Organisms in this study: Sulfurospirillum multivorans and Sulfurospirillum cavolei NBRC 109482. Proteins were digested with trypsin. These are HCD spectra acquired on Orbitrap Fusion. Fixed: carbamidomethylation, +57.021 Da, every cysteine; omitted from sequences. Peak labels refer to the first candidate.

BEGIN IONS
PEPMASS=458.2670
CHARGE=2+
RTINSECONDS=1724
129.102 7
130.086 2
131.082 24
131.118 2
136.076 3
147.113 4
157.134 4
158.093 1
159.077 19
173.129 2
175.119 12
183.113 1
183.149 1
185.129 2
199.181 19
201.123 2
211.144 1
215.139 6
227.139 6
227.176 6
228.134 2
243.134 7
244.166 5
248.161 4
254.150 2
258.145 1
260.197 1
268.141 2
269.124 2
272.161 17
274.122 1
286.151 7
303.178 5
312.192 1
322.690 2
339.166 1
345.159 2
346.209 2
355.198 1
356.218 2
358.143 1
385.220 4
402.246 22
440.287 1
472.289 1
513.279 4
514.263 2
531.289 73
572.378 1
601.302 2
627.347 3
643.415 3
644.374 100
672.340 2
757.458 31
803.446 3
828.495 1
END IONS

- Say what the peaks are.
  175.119 y1, 303.178 y2, 402.246 y3, 531.289 y4, 644.374 y5, 322.690 y5++, 757.458 y6, 828.495 y7, 159.077 b2, 272.161 b3, 158.093 y1-NH3, 286.151 y2-NH3, 385.220 y3-NH3, 513.279 y4-H2O, 514.263 y4-NH3, 627.347 y5-NH3, 254.150 b3-H2O, 131.082 a2, 244.166 a3, 157.134 int. AI-CO, 185.129 int. AI, 199.181 int. II-CO, 215.139 int. IE-CO, 227.176 int. II, 228.134 int. VQ, 243.134 int. IE, 356.218 int. IIE

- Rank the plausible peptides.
  SAIIEVQR (high, 99%)
Looks chimeric with: ICAIIAQK (2+), giving 147.113 y1, 274.122 b2, 345.159 b3, 346.209 y3, 572.378 y5, 643.415 y6, 803.446 y7